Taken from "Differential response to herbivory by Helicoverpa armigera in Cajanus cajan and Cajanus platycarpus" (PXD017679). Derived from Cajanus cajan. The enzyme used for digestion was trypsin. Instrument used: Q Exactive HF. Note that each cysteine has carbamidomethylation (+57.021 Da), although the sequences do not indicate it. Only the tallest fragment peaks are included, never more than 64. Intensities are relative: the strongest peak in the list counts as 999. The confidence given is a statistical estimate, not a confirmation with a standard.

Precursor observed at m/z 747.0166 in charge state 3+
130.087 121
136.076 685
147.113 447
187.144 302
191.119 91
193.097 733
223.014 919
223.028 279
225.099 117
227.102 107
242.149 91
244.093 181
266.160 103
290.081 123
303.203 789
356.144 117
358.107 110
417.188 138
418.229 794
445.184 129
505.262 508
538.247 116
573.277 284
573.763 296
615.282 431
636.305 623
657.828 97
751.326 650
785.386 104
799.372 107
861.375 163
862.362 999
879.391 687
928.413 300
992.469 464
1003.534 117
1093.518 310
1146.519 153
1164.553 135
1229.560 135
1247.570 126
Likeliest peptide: GYSHKPEEFATIQDMSN(deam)GVK - 0.99
PTMs: deamidation on N17 | Theoretical neutral mass: 2238.0263 Da | Intensity explained: 84% | Cleavages seen: 14 of 19 | Protein match: Ureidoglycolate hydrolase (KK1_011704, A0A151TEL0) | Position in protein: 457-476 | Organism: Cajanus cajan | Precursor neutral mass: 2238.028 Da | Residues the ladder does not order: G1-H4, P6-E7, G18-V19
Fragment matches:
130.09 → y1-NH3
136.08 → imm. Y
147.11 → y1
193.10 → a2
225.10 → internal SH
227.10 → internal PE
242.15 → internal IQ
244.09 → internal QD
266.16 → internal HK
303.20 → y3
356.14 → internal PEE
417.19 → a4
418.23 → y4
445.18 → b4
505.26 → y5
538.25 → b9^2+
573.28 → b5
573.76 → b10^2+
615.28 → b11-H2O^2+
636.31 → y6
751.33 → y7
799.37 → b7
861.38 → y8-H2O
862.36 → y8-NH3
879.39 → y8
928.41 → b8
992.47 → y9
1093.52 → y10
1146.52 → b10
1164.55 → y11
1229.56 → b11-H2O
1247.57 → b11